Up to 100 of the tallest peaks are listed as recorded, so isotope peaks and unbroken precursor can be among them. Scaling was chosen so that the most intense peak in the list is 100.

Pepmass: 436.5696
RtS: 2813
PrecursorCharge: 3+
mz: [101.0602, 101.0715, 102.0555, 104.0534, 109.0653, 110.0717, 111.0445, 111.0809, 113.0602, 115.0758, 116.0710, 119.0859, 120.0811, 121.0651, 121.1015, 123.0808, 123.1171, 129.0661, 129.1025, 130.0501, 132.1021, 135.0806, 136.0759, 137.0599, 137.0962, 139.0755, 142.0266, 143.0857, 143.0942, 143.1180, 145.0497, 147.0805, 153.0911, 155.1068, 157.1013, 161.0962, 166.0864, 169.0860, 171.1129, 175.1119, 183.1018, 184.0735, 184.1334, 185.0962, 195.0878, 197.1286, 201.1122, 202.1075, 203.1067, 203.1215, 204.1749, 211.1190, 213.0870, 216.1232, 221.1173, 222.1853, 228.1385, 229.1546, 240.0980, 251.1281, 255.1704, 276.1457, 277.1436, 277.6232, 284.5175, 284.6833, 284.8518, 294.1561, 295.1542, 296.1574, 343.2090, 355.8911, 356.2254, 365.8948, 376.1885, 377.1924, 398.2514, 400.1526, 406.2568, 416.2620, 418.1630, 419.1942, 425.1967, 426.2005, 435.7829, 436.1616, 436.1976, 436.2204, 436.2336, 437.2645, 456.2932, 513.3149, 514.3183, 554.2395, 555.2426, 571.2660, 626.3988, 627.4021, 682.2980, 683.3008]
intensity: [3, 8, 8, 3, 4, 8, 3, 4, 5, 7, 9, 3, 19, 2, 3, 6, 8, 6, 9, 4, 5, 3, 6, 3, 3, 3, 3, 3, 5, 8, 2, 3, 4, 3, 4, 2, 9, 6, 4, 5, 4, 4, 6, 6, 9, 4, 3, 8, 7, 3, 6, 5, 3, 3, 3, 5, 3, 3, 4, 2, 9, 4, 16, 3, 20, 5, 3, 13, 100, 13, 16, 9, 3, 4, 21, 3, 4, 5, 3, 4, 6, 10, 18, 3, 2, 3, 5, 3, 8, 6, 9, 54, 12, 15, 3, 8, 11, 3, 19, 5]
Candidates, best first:
1) HGVMEQLGIARP (confidence 0.99)
PTMs: none | Molecular formula: C56H94N18O16S | Calculated mass: 1306.6816 Da | Explained intensity: 31% | Cleavages seen: 9 of 11 | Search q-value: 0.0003
Peak annotations: 116.0710 is y1; 343.2090 is y3; 456.2932 is y4; 513.3149 is y5; 626.3988 is y6; 195.0878 is b2; 294.1561 is b3; 425.1967 is b4; 554.2395 is b5; 277.6232 is b5^2; 682.2980 is b6; 276.1457 is b3-H2O; 398.2514 is internal GIAR; 101.0715 is imm. Q; 102.0555 is imm. E; 104.0534 is imm. M; 110.0717 is imm. H; 426.2005 is b4 M+1; 514.3183 is y5 M+1; 555.2426 is b5 M+1; 627.4021 is y6 M+1; 683.3008 is b6 M+1

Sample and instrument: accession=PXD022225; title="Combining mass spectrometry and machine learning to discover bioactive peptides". Sample species: Mus musculus. Sample details: material: brain; strain: C57BL/KS; genotype: Lepr db/+; health: lean control; time: age 15 weeks. Protease treatment was omitted before the peptides were measured. Peptides were fragmented with HCD.